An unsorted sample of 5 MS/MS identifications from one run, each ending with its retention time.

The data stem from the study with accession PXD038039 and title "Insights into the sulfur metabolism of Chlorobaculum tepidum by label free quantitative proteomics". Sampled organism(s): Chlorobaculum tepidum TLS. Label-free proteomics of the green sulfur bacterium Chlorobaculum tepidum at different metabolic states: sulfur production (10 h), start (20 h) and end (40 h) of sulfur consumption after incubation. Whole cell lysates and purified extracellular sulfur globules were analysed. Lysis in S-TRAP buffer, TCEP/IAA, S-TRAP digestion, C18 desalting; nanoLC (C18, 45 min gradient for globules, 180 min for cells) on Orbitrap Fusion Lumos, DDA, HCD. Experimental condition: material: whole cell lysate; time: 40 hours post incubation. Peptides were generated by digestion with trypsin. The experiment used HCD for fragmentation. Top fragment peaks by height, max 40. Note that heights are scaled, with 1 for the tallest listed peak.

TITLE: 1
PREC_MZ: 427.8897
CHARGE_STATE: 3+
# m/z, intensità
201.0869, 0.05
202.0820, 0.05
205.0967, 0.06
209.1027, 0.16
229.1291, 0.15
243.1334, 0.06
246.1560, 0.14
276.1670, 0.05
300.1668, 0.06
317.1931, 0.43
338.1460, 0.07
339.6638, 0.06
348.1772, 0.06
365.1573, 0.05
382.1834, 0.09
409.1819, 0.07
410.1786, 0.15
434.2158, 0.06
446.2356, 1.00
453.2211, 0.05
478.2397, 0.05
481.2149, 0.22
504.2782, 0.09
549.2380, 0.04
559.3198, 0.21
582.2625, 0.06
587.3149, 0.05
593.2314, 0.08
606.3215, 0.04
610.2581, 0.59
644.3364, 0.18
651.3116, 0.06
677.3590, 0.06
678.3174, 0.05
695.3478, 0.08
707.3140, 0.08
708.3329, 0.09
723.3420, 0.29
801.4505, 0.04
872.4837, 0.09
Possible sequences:
1. SNAHAELIEAAR	firm, 99%
What each peak is: y4 446.2356 | b6 610.2581 | y3 317.1931 | b7 723.3420 | b5 481.2149 | y5 559.3198 | internal AH 209.1027 | y2-NH3 229.1291 | b4 410.1786 | y2 246.1560 | y8 872.4837 | a4 382.1834 | a7 695.3478 | b6-NH3 593.2314 | internal AHAE 409.1819 | internal HAE 338.1460 | y3-NH3 300.1668 | a6 582.2625 | internal EL 243.1334 | a5 453.2211 | internal AE 201.0869 | b2 202.0820 | y7 801.4505
RT (min): 63.1

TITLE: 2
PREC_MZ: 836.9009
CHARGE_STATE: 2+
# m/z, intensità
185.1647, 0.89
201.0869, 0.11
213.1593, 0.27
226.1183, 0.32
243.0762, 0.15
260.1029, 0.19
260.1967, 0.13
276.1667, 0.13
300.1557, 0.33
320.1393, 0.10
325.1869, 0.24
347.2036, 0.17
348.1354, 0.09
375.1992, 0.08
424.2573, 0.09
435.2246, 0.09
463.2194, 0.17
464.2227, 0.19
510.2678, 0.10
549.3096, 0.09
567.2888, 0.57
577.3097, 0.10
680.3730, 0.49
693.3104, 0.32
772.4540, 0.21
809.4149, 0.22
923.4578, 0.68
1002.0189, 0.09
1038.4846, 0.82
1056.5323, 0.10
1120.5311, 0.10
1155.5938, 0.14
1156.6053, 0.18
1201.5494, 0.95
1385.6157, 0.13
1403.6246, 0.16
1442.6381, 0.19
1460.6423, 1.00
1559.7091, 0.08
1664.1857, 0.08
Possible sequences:
1. IVGW[+15.9949]YDNELGYATR	good, 90%
What each peak is: y12 1460.6423 | y10 1201.5494 | a2 185.1647 | y9 1038.4846 | y8 923.4578 | y5 567.2888 | y6 680.3730 | internal ELG 300.1557 | y11-H2O^2 693.3104 | b2 213.1593 | y7 809.4149 | internal GW[+15.9949] 260.1029 | y12-H2O 1442.6381 | y3 347.2036 | internal ELGY 463.2194 | y11 1403.6246 | y2 276.1667 | y11-H2O 1385.6157 | y4 510.2678 | y13 1559.7091
RT (min): 109.5

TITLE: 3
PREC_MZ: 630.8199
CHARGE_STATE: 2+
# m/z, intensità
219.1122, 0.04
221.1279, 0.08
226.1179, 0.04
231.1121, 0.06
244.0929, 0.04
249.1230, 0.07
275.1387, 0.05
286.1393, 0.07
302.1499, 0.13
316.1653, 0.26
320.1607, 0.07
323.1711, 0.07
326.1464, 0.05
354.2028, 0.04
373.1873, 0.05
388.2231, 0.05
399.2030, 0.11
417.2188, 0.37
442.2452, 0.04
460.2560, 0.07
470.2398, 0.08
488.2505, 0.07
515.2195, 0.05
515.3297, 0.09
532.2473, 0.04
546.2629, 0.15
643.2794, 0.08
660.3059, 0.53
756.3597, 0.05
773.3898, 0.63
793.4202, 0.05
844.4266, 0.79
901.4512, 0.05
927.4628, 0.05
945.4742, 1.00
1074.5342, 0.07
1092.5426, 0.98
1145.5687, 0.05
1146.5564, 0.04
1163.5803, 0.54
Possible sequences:
1. PAFTALNEGGQR	firm, 99%
What each peak is: y9 945.4742 | y10 1092.5426 | b8 844.4266 | y7 773.3898 | y11 1163.5803 | y6 660.3059 | b3 316.1653 | y5 546.2629 | internal AFT-H2O 302.1499 | b4-H2O 399.2030 | b5-H2O 470.2398 | internal FT-CO 221.1279 | y6-NH3 643.2794 | internal AFT 320.1607 | y10-H2O 1074.5342 | b5 488.2505 | a5 460.2560 | internal FT 249.1230 | internal FT-H2O 231.1121 | y9-H2O 927.4628 | y11-H2O 1145.5687 | y7-NH3 756.3597 | internal AF 219.1122 | y11-NH3 1146.5564 | internal NE 244.0929
RT (min): 182.0

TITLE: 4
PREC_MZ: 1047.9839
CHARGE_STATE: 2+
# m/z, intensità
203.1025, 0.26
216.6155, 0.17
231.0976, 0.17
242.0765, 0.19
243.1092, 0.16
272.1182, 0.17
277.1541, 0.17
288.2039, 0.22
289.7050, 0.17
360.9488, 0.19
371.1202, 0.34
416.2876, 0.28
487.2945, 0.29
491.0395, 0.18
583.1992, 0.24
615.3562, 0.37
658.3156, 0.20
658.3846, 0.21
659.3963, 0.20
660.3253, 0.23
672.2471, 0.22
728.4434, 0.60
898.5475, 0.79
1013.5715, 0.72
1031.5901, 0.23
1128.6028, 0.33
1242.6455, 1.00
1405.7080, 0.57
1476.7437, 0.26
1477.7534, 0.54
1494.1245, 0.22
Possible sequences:
1. TEDGSEAYNDN[+0.9840]GILQQAIR	firm, 99%
What each peak is: y11 1242.6455 | y8 898.5475 | y9 1013.5715 | y6 728.4434 | y12 1405.7080 | y5 615.3562 | y10 1128.6028 | y4 487.2945 | a2 203.1025 | y13 1476.7437 | b7-H2O 672.2471 | y2 288.2039 | b2 231.0976
RT (min): 112.1

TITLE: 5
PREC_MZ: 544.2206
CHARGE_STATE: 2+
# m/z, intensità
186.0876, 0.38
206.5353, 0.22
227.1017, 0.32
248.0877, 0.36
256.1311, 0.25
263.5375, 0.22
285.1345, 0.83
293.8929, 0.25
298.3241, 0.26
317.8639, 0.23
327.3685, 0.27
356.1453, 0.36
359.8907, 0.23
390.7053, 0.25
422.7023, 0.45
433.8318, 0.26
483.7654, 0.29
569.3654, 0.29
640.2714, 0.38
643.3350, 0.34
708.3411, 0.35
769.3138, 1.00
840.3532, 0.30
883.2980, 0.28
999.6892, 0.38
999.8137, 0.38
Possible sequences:
1. FHPEEEAND	firm, 98%
What each peak is: b6 769.3138 | b2 285.1345 | b5 640.2714 | internal PEE 356.1453 | y2 248.0877 | b7 840.3532
RT (min): 39.5